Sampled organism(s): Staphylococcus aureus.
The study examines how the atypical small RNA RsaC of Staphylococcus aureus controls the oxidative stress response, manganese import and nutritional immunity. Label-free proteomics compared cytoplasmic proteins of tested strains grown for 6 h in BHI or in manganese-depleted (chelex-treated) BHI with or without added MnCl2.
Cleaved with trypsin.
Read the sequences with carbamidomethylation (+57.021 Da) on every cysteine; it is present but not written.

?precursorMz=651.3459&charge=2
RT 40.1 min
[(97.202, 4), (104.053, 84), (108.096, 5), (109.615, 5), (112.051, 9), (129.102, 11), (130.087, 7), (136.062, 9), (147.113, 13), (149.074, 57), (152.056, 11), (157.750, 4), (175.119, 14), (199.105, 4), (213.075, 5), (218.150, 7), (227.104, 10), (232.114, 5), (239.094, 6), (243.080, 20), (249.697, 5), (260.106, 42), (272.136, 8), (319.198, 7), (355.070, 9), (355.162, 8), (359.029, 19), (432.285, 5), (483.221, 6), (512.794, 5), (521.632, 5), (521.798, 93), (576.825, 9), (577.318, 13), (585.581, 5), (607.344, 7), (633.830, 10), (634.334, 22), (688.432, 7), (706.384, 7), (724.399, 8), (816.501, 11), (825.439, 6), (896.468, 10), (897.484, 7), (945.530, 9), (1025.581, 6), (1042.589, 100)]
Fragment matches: 104.053 (Imm-M); 129.102 (y1-H2O); 130.087 (y1-NH3); 147.113 (y1); 218.150 (y2); 227.104 (internal-PE); 232.114 (a2); 243.080 (b2-NH3); 260.106 (b2); 319.198 (y3); 355.162 (internal-QPE); 432.285 (y4); 483.221 (internal-QPEQ); 512.794 (y9-H2O 2+); 521.798 (y9 2+); 576.825 (y10-H2O 2+); 577.318 (y10-NH3 2+); 688.432 (y6); 724.399 (internal-PEQQKL); 816.501 (y7); 945.530 (y8); 1042.589 (y9)
Sequence: MQPEQQKLTAK [near certain]
Matched intensity: 65%
Bond coverage: 8 of 10
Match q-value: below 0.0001
Observed mass: 1300.677 Da
Residues the ladder does not order: M1-Q2, Q6-K7